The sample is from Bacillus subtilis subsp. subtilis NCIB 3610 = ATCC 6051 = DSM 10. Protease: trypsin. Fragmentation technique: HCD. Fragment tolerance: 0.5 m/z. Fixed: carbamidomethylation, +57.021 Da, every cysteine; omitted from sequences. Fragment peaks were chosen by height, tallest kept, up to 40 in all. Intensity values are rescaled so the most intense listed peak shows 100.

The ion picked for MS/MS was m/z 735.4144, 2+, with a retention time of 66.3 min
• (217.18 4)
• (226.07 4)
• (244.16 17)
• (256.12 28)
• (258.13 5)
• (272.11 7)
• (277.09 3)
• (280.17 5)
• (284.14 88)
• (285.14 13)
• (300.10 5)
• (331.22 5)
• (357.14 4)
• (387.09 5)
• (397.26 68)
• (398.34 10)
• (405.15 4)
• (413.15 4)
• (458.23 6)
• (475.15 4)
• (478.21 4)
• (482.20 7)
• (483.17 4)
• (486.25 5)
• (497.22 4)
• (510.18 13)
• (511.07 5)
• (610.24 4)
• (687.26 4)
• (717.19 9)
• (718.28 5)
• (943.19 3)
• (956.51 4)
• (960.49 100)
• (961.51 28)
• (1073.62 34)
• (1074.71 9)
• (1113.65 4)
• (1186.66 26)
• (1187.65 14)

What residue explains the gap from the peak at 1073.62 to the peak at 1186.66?
The difference is 113.04, which corresponds to leucine or isoleucine (L/I), residue mass 113.08.

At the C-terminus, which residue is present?
Arginine, symbol R.

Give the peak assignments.
256.12: a2 or y2-H2O
284.14: b2
387.09: y3
397.26: b3
398.34: b3 13C
458.23: y4
482.20: a4
510.18: b4
511.07: b4 13C
717.19: y6-NH3
960.49: y8
961.51: y8 13C
1073.62: y9
1074.71: y9 13C
1186.66: y10
1187.65: y10 13C

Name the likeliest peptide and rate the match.
PWILPEFEALVR [99%]

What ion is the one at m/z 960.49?
It is y8 at m/z 960.49: the last 8 residues (PEFEALVR), charge 1+.

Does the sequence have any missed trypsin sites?
No.